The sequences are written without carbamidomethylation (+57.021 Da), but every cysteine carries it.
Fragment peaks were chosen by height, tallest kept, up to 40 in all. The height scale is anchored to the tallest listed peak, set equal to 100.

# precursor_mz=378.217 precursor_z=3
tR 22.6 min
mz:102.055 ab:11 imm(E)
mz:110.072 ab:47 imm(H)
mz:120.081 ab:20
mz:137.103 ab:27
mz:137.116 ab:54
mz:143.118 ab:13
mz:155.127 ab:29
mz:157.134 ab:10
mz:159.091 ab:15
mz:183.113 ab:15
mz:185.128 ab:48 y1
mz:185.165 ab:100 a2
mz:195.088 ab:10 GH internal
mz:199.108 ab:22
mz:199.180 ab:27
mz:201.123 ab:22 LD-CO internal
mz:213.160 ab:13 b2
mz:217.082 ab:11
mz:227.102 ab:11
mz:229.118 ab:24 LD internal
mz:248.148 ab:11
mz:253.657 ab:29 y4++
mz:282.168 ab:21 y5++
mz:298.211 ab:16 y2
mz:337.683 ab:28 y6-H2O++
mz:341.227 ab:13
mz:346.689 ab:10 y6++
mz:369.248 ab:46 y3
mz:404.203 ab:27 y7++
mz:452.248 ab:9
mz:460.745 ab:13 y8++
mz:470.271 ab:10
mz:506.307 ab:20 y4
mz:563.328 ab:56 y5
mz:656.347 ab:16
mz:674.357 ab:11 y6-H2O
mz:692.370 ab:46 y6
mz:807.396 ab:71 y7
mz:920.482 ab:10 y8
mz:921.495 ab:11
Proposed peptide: VILDEGHAIR[Label:13C(6)15N(4)] [high]
PTMs: a heavy SILAC label on R10; Chemical formula: C43[13C]6H83N11[15N]4O15; Monoisotopic mass: 1131.6276 Da; Bond coverage: 8 of 9; Organism: Homo sapiens; Measured neutral mass: 1131.629 Da

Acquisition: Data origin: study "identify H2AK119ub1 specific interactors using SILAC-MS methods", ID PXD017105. Derived from Homo sapiens. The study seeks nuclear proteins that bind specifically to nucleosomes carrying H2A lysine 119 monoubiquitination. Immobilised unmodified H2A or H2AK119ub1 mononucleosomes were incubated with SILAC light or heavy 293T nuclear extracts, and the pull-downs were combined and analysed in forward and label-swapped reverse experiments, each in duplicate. The sample: strain: HEK293T; material: nuclear extract pull-down; extract: mononucleosome pull-down, in-gel digest; bait: H2AK119ub1 mononucleosome and unmodified H2A mononucleosome mixed. The protease used was trypsin. MS2 spectra: HCD, acquired on Q Exactive.